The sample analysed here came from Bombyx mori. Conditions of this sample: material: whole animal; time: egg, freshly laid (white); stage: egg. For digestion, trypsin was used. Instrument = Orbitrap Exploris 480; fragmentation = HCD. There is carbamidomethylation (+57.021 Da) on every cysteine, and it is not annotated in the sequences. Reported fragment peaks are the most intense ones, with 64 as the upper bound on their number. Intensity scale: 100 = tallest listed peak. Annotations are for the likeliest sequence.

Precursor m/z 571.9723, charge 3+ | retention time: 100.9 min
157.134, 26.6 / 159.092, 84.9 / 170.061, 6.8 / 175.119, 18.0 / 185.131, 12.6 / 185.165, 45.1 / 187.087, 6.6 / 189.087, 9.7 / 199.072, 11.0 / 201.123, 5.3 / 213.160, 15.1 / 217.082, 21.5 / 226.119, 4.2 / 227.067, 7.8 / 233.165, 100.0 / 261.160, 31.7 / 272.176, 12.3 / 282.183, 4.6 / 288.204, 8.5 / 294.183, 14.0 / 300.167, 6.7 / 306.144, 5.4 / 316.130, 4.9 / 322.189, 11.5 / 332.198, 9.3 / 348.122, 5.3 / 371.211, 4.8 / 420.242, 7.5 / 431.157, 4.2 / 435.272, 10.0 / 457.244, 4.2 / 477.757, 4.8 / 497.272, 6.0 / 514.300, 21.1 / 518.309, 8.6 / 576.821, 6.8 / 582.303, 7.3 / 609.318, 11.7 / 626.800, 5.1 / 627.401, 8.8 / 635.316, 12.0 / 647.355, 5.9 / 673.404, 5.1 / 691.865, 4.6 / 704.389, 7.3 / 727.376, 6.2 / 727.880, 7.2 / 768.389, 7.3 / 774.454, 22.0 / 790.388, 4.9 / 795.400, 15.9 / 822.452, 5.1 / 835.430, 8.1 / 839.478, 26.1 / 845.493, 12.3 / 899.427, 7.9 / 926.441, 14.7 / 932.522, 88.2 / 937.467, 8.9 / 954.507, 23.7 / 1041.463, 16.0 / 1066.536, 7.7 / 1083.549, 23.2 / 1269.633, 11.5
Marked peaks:
y2: 294.183
y3: 457.244
y7: 954.507
y7++: 477.757
y8: 1083.549
y9: 1269.633
y9++: 635.316
y10++: 691.865
y11++: 727.376
b2: 261.160
b3: 332.198
y7-NH3: 937.467
y8-NH3: 1066.536
y9-NH3++: 626.800
a2: 233.165
internal ALW: 371.211
imm(W): 159.092
y11++ 13C: 727.880
Proposed sequence: FIALWENNK(ac)VYFK (prob. 25%); or anything else (prob. 75%)